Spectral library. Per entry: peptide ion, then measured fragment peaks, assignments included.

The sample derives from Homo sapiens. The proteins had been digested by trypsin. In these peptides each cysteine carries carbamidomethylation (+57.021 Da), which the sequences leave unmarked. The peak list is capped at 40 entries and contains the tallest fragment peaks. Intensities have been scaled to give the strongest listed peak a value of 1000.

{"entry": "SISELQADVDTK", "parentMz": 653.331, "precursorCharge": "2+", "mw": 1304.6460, "mz": [129.1029, 147.1131, 173.1286, 175.1196, 187.1454, 189.0872, 201.1238, 205.1591, 215.1385, 217.0819, 223.1697, 242.1500, 243.1338, 248.1619, 280.1909, 288.1565, 298.2017, 330.1657, 363.1884, 399.1874, 462.2552, 577.2766, 612.8113, 613.3016, 618.3204, 644.8125, 648.3183, 668.8376, 690.3754, 731.4057, 758.3677, 759.3516, 776.3772, 860.4474, 889.4645, 973.5309, 1018.5107, 1090.4470, 1105.5354, 1305.6746], "intensity": [47, 50, 573, 73, 101, 48, 193, 44, 114, 114, 65, 47, 117, 68, 64, 62, 211, 41, 52, 46, 58, 56, 48, 70, 123, 39, 158, 43, 39, 268, 42, 93, 133, 78, 174, 1000, 72, 104, 371, 253], "annotation": ["y1-H2O", "y1", "a2", "", "", "int. SE-CO", "b2", "", "int. EL-CO", "int. SE", "", "int. LQ", "int. EL", "y2", "", "b3", "", "int. ISE", "y3", "b4-H2O", "y4", "y5", "", "", "", "p-NH3++", "y6", "", "", "", "y7-H2O", "y7-NH3", "y7", "", "y8", "", "y9", "", "y10", ""]}
Confidence: 0.99

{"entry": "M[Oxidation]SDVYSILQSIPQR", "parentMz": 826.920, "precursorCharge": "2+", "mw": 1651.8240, "mz": [120.0808, 129.1023, 136.0757, 147.1131, 171.0768, 173.1294, 175.1186, 207.0803, 235.0749, 251.1502, 286.1029, 332.0884, 350.1014, 383.2022, 385.1676, 400.2299, 421.1755, 449.1713, 513.3168, 584.2367, 600.3476, 612.2329, 631.2821, 681.2623, 711.3728, 728.4144, 729.3911, 794.3256, 841.4883, 846.3881, 928.4556, 954.5718, 1027.5247, 1041.6042, 1041.8728, 1186.6460, 1204.6672, 1303.7354, 1418.7672, 1505.7863], "intensity": [186, 163, 112, 43, 56, 35, 153, 63, 281, 56, 38, 47, 446, 91, 39, 692, 235, 273, 100, 37, 278, 49, 51, 43, 35, 191, 63, 38, 538, 47, 279, 251, 143, 771, 36, 35, 1000, 186, 154, 42], "annotation": ["", "", "imm Y", "", "b2-CH4SO", "", "y1", "a2", "b2", "", "b3-CH4SO", "b3-H2O", "b3", "y3-NH3", "", "y3", "a4", "b4", "y4", "a5", "y5", "b5", "", "", "y6-NH3", "", "", "", "y7", "", "", "y8", "", "y9", "", "y10-H2O", "y10", "y11", "y12", "y13"]}
Confidence: 0.99